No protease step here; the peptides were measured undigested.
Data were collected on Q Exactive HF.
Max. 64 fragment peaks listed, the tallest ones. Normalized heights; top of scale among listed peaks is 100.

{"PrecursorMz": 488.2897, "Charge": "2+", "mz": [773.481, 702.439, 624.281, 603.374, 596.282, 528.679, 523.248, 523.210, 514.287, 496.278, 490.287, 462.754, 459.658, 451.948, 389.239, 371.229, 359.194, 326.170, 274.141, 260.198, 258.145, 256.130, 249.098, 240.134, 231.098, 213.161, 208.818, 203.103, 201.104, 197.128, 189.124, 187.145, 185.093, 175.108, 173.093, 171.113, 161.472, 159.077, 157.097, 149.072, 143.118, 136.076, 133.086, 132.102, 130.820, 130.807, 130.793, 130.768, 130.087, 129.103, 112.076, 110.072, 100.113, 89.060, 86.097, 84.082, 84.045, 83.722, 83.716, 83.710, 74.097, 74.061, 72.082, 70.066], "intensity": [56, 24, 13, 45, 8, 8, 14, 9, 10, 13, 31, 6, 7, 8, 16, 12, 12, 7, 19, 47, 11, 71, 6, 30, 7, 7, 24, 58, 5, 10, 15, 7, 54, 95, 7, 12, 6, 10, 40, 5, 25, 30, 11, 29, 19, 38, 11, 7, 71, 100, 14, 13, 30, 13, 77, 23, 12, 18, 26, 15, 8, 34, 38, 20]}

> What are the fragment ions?
132.102 is y1, 260.198 is y2, 389.239 is y3, 490.287 is y4, 603.374 is y5, 702.439 is y6, 773.481 is y7, 203.103 is b2, 274.141 is b3, 371.229 is y3-H2O, 185.093 is b2-H2O, 256.130 is b3-H2O, 74.061 is a1, 175.108 is a2, 143.118 is int AV-CO, 171.113 is int AV, 173.093 is int TA, 213.161 is int VL, 231.098 is int TE, 240.134 is int EK-H2O, 258.145 is int EK, 359.194 is int TEK, 72.082 is immonium V, 84.045 is immonium E-H2O, 84.082 is immonium K-NH3, 86.097 is immonium L/I

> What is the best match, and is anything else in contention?
  TTAVLTEKI [secure, 99%]

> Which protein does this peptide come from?
Proteasome subunit beta type-7 (PSMB7, Q99436), residues 251 to 259.

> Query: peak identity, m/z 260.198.
m/z 260.198, ion y2, the last 2 residues (KI), charge 1+.